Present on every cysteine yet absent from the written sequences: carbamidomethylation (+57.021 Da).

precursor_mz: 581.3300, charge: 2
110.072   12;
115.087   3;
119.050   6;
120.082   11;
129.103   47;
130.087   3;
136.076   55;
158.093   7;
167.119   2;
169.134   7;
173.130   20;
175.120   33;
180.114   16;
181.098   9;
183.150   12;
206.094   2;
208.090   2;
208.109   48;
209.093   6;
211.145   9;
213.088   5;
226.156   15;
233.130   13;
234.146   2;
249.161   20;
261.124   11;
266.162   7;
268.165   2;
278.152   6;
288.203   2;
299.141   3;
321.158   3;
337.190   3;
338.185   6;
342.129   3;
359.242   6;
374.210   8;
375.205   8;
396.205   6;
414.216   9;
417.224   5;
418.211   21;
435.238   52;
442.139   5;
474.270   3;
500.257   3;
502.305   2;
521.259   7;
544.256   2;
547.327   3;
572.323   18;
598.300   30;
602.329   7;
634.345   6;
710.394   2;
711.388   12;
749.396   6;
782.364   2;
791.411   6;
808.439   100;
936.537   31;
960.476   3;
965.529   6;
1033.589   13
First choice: QPKPLYPYR
Reliability: 90%
PTMs: none
Chemical formula: C56H84N14O13
Calculated monoisotopic mass: 1160.6342 Da
Precursor error: +9.6 ppm
Backbone bonds with an ion: 8 of 8
Measured neutral mass: 1160.645 Da
Residues whose order the peaks leave open: none
Fragment annotation: 136.076 Imm-Y, 158.093 y1-17, 175.120 y1, 183.150 int(PL-28), 208.109 b2-18, 209.093 b2-17, 211.145 int(PL), 226.156 int(PK), 233.130 int(YP-28), 261.124 int(YP), 321.158 y2-17, 337.190 b3-17, 338.185 y2, 374.210 int(PLY), 417.224 y3-18, 418.211 y3-17, 435.238 y3, 502.305 int(KPLY), 547.327 b5-17, 572.323 parent-18(2+), 598.300 y4, 710.394 b6-17, 711.388 y5, 791.411 y6-17, 808.439 y6, 936.537 y7, 1033.589 y8

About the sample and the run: Sampled organism(s): Homo sapiens. The fragments were produced by HCD.